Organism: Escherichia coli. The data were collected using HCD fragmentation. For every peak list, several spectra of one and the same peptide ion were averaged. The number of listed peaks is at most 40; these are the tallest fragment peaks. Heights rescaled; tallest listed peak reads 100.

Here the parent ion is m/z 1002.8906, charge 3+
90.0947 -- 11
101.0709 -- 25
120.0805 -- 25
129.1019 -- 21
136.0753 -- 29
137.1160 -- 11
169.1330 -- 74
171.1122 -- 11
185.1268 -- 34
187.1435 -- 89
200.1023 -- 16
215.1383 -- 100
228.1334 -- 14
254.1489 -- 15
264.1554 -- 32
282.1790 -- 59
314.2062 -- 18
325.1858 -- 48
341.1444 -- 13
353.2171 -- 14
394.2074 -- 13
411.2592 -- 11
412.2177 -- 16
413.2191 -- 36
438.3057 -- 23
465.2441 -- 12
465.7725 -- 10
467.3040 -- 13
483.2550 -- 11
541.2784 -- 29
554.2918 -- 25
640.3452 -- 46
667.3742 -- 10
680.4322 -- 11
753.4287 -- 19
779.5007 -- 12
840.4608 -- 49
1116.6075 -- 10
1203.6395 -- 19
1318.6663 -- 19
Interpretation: TLVPVLGVPVQSAALSGVDSLYSIVQMPR(+10.01) - 99%
Modifications: a heavy SILAC label on R29; Monoisotopic mass: 3005.6499 Da; Protein: N5-carboxyaminoimidazole ribonucleotide mutase (purE, P0AG18); Residues: 84-112; Species: Escherichia coli; Order not shown by the fragments: T1-L2, V5-G7, P9-V18, L21-Y22
What each peak is:
90.0947 -- 11 = none
101.0709 -- 25 = imm(Q)
120.0805 -- 25 = none
129.1019 -- 21 = none
136.0753 -- 29 = imm(Y)
137.1160 -- 11 = none
169.1330 -- 74 = none
171.1122 -- 11 = LG internal
185.1268 -- 34 = y1
187.1435 -- 89 = a2
200.1023 -- 16 = none
215.1383 -- 100 = b2
228.1334 -- 14 = VQ internal
254.1489 -- 15 = GVP internal
264.1554 -- 32 = none
282.1790 -- 59 = y2
314.2062 -- 18 = b3
325.1858 -- 48 = PVQ internal
341.1444 -- 13 = none
353.2171 -- 14 = GVPV internal
394.2074 -- 13 = none
411.2592 -- 11 = b4
412.2177 -- 16 = y7-17^2
413.2191 -- 36 = y3
438.3057 -- 23 = none
465.2441 -- 12 = none
465.7725 -- 10 = none
467.3040 -- 13 = none
483.2550 -- 11 = PVQSA internal
541.2784 -- 29 = y4
554.2918 -- 25 = PVQSAA internal
640.3452 -- 46 = y5
667.3742 -- 10 = none
680.4322 -- 11 = b7
753.4287 -- 19 = y6
779.5007 -- 12 = b8
840.4608 -- 49 = y7
1116.6075 -- 10 = y9
1203.6395 -- 19 = y10
1318.6663 -- 19 = y11